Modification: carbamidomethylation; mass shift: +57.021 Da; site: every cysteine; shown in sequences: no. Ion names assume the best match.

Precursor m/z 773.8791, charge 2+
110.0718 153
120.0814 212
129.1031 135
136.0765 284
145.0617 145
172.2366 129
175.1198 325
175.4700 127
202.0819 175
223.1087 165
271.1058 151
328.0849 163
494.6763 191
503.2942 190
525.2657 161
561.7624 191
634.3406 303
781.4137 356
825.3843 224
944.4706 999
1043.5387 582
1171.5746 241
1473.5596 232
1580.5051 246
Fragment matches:
ion	m/z
imm(F)	120.0814
imm(Y)	136.0765
b2	145.0617
y1	175.1198
b3	202.0819
b4-H2O	271.1058
y4	503.2942
y5	634.3406
y6	781.4137
y7	944.4706
y8	1043.5387
y9	1171.5746
Match: SGGSSQVYFMTLNR - 0.99
Elemental formula: C66H103N19O22S | Theoretical neutral mass: 1545.7246 Da | Share of listed intensity explained: 65% | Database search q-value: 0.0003 | Precursor neutral mass: 1545.744 Da

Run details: Peptides were produced with trypsin as the protease. MS/MS acquired on Q Exactive.